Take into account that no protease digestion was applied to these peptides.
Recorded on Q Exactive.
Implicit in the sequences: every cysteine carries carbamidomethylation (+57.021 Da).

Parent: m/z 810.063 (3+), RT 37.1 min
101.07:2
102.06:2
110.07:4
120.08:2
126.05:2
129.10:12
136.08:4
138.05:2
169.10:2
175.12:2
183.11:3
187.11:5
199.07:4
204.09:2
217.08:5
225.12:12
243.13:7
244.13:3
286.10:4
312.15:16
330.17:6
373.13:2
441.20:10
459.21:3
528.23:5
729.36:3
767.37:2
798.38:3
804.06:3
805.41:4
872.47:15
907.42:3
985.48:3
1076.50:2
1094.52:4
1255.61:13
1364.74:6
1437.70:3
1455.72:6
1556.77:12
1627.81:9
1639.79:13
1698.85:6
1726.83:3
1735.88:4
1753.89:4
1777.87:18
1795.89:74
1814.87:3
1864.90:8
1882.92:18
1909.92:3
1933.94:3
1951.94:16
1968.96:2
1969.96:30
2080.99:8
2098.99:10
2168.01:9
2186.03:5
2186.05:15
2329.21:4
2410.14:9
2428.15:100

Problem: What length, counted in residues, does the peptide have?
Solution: Peptide length = 23 residues.

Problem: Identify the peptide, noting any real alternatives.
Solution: [+42.0106]-SISESSPAATSLPNGDCGRPRAR, near certain

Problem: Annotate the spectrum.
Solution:
175.12: y1
872.47: y7
1255.61: y11
1455.72: y13
1556.77: y14
1627.81: y15
1698.85: y16
1795.89: y17
1882.92: y18
1969.96: y19
985.48: y19(2+)
2098.99: y20
2186.03: y21
243.13: b2
330.17: b3
459.21: b4
1437.70: y13-H2O
805.41: y15-H2O(2+)
1777.87: y17-H2O
1864.90: y18-H2O
1951.94: y19-H2O
2080.99: y20-H2O
2168.01: y21-H2O
225.12: b2-H2O
312.15: b3-H2O
441.20: b4-H2O
528.23: b5-H2O
102.06: a1
804.06: precursor-H2O(3+)
2428.15: precursor
169.10: internal-PA
199.07: internal-SE-H2O
217.08: internal-SE
244.13: internal-AAT

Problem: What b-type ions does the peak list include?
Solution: b2, b3 and b4.

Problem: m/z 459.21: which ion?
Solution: m/z 459.21 is labelled b4, which refers to the first 4 residues (SISE), charge 1+.

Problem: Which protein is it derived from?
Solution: Adenylosuccinate synthetase isozyme 2 (Adss2, P46664), residues 2 to 24.